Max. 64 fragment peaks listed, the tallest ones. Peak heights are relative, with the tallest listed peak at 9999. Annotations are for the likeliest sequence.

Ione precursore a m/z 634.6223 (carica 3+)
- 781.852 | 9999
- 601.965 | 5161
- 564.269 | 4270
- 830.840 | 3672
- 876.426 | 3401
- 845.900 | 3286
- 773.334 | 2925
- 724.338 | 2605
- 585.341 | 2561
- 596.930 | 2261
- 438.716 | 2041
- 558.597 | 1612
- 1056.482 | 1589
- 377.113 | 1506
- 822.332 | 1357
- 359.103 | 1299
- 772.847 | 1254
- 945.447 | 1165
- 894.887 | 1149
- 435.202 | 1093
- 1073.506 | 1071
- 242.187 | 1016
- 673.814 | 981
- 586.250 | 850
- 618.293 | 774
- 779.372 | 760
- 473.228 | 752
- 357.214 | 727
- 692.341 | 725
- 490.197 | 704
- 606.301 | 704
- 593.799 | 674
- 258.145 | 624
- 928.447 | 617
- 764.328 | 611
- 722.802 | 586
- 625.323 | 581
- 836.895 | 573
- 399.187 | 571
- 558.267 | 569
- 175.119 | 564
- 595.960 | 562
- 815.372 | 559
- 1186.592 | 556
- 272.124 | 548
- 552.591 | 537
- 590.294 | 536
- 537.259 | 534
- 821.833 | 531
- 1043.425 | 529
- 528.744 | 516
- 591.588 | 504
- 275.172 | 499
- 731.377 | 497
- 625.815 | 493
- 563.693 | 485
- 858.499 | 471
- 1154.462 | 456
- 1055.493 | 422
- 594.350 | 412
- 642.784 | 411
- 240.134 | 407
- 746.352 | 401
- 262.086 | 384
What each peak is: y13-H3PO4^2 = 781.852, p-H3PO4^3 = 601.965, y13^2 = 830.840, y7 = 876.426, y14-H3PO4^2 = 845.900, y12^2 = 773.334, y12-H3PO4^2 = 724.338, y14^3 = 596.930, y7^2 = 438.716, int DTC(cam) = 377.113, y13-NH3^2 = 822.332, int DTC(cam)-H2O = 359.103, y8-H3PO4 = 945.447, y14^2 = 894.887, y3 = 435.202, y9-H3PO4 = 1073.506, b2 = 242.187, y11-H3PO4^2 = 673.814, y9^2 = 586.250, b5 = 618.293, y6 = 779.372, y8-H3PO4^2 = 473.228, b3 = 357.214, y5 = 692.341, int DTC(cam)I = 490.197, y10-H3PO4^2 = 593.799, y2-NH3 = 258.145, y12-H2O^2 = 764.328, y11^2 = 722.802, y10-H3PO4 = 1186.592, a5 = 590.294, y9-H3PO4^2 = 537.259, y13-H2O^2 = 821.833, y8 = 1043.425, y2 = 275.172, b6 = 731.377, y9-NH3 = 1154.462, y10^2 = 642.784, int TC(cam) = 262.086
Rank 1: IKDTC(cam)IQS(ph)PSKEC(cam)QK, very strong
Mods: carbamidomethylation on C5, phosphorylation on S8 and carbamidomethylation on C13
Elemental formula: C74H129N22O30PS2
Observed mass: 1900.845 Da
Stretches of unproven order: K11-E12, Q14-K15

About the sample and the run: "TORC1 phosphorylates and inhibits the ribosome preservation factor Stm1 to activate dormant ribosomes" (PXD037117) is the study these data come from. Organisms in this study: Saccharomyces cerevisiae and Homo sapiens. Sample details: extract: phosphopeptides (Fe(III)-IMAC enrichment). Note that the instrument was Orbitrap Fusion Lumos.